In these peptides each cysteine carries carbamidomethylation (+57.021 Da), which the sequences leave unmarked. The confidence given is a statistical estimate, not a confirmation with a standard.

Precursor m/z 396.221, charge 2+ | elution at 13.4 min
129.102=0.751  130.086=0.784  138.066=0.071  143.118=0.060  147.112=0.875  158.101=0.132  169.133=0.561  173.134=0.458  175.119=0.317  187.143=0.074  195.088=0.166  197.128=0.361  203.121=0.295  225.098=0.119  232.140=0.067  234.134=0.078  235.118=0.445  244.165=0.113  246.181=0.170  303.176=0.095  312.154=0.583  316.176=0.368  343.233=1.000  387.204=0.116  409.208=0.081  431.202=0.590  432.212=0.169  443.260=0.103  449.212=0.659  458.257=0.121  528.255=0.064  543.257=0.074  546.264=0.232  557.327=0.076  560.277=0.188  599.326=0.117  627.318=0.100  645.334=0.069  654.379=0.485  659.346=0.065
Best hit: HPVDPVK
Reliability: almost certain
Competing matches: none close
Formula: C36H58N10O10
Calculated mass: 790.4337 Da
Explained intensity: 74%
From protein: Splicing regulator ARVCF (Arvcf, P98203)
Protein positions: 371-377
Stretches of unproven order: none
Peak annotations:
m/z 343.23: y3
m/z 147.11: y1
m/z 130.09: y1-NH3
m/z 129.10: y1-H2O
m/z 449.21: b4
m/z 431.20: b4-H2O
m/z 312.15: int. PVD
m/z 169.13: int. PV-CO
m/z 654.38: y6
m/z 235.12: b2
m/z 316.18: b3-H2O
m/z 197.13: int. PV
m/z 546.26: b5
m/z 246.18: y2
m/z 458.26: y4
m/z 627.32: b6-H2O
m/z 409.21: int. PVDP
m/z 557.33: y5
m/z 645.33: b6
m/z 528.26: b5-H2O

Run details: Derived from Mus musculus. Experimental condition: material: male germ cells; fraction: fraction 1. The peptides result from digestion with trypsin. The instrument was Q Exactive HF, and the fragmentation method was HCD.